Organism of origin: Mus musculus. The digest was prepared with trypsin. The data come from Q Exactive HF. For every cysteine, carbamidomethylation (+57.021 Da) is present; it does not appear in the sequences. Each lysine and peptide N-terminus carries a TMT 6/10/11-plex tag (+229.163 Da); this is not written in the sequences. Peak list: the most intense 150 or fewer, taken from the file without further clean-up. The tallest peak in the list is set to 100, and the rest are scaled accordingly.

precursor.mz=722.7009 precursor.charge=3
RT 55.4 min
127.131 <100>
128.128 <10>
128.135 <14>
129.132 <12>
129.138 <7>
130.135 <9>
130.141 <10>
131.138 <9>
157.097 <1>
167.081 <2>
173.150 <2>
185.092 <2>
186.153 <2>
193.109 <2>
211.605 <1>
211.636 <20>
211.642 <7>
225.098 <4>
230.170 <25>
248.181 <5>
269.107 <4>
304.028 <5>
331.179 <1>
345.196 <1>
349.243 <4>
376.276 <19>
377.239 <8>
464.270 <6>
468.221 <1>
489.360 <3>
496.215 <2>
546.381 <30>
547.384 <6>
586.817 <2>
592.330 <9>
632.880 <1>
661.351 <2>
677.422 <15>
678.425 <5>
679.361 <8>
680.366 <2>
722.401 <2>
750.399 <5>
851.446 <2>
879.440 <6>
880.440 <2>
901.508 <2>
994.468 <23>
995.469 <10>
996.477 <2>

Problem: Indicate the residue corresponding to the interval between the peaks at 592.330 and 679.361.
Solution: The spacing of 87.031 matches serine (S), whose residue mass is 87.032.

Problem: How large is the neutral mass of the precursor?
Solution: Subtract 1.00728 from the m/z and multiply the result by 3: 2165.081 Da.

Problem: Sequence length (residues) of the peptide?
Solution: The peptide has 16 residues.

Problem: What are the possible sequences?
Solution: FSQSAEDPSSSHMGIK
Match probability: 99%
Other possibilities: none in contention

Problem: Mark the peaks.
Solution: {"127.131": "reporter", "546.381": "y3+", "230.170": "tag ion", "994.468": "b7+", "376.276": "y1+", "677.422": "y4+", "128.135": "reporter", "129.132": "reporter", "128.128": "reporter", "130.141": "reporter", "995.469": "b7+ isotope", "131.138": "reporter", "130.135": "reporter", "592.330": "b3+", "679.361": "b4+", "377.239": "b1+", "129.138": "reporter", "464.270": "b2+", "547.384": "y3+ isotope", "879.440": "b6+", "750.399": "b5+", "678.425": "y4+ isotope", "225.098": "internal SH", "269.107": "internal HM", "349.243": "a1+", "489.360": "y2+", "880.440": "b6+ isotope", "661.351": "b4-H2O+", "722.401": "a5+", "586.817": "y9++", "901.508": "y6+", "851.446": "a6+", "167.081": "internal PS-H2O", "680.366": "b4+ isotope", "185.092": "internal PS", "496.215": "internal PSSSH", "996.477": "b7+ 2nd isotope", "157.097": "internal PS-CO"}

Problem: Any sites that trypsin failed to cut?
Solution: Missed cleavages: none.

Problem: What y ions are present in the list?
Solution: y1, y2, y3, y4, y6 and y9.

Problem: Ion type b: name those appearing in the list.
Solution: b1, b2, b3, b4, b5, b6 and b7.

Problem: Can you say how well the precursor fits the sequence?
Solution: The theoretical m/z is 722.7016, which gives an error of -0.9 ppm.